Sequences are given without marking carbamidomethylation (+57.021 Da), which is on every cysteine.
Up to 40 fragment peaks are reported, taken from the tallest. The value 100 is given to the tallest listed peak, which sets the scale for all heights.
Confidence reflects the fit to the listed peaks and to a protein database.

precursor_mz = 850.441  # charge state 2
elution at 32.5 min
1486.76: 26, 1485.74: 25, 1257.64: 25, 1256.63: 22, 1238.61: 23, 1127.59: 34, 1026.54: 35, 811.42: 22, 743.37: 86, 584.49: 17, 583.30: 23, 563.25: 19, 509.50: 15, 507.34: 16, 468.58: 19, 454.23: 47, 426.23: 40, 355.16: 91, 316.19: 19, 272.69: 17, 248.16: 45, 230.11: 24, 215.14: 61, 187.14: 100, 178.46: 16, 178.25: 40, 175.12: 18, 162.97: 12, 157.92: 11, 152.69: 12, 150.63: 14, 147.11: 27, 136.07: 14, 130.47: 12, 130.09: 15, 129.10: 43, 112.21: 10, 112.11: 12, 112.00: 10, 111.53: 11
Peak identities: y1 (147.11), y2 (248.16), y5 (583.30), y7 (811.42), y9 (1026.54), y10 (1127.59), y11 (1256.63), y13 (1485.74), y13^2 (743.37), b2 (215.14), b3 (316.19), y1-18 (129.10), y1-17 (130.09), b4-18 (426.23), a2 (187.14), int. TQ (230.11), y11+i (1257.64), y13+i (1486.76)
Ranked matches: {"TITQETSKDLSTFTK": "confident"}
PTMs: none
Theoretical neutral mass: 1698.8676 Da
Matched intensity: 59%
Bonds covered: 9 of 14
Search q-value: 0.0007

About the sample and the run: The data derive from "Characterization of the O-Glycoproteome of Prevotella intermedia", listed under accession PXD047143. Organism: Prevotella intermedia ATCC 25611 = DSM 20706. Sample conditions: strain: ATCC 25611. Enzyme used for proteolysis: trypsin. Tandem mass spectra were obtained on Orbitrap Fusion Lumos.